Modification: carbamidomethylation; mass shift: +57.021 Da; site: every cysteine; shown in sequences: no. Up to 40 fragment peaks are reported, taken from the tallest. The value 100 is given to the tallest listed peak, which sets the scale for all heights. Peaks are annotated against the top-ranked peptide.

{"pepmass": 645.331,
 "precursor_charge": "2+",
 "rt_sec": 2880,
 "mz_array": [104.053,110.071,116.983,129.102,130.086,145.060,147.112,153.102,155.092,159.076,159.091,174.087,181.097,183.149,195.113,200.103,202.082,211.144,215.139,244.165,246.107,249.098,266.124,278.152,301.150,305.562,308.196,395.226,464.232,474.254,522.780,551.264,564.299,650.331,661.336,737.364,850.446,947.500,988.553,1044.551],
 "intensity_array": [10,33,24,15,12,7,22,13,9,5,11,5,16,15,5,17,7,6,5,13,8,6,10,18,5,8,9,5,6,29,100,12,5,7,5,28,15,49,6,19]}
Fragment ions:
ion	m/z
y1+	147.112
y2+	278.152
y3+	464.232
y4+	551.264
y5+	650.331
y6+	737.364
y7+	850.446
y8+	947.500
y8++	474.254
y9+	1044.551
y9++	522.780
b2+	145.060
b3+	246.107
y1-H2O+	129.102
y1-NH3+	130.086
y10-H2O++	564.299
int(GT)	159.076
int(PI-CO)	183.149
int(PP)	195.113
int(PI)	211.144
int(PPI)	308.196
int(PPIS)	395.226
imm M	104.053
imm W	159.091
Ranked matches:
#1 SGTPPISVSWMK, almost certain
Modifications: none; Intensity explained: 70%; Protein: Titin (Ttn, A2ASS6); Position in protein: 7839-7850; Neutral mass: 1288.647 Da; Stretches of unproven order: S1-G2

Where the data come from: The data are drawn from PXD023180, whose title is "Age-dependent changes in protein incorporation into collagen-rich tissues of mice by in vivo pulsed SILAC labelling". Species sampled: Mus musculus. Sample details: treatment: pulsed SILAC heavy lysine diet. Protease for the digest: trypsin. Fragmentation by HCD.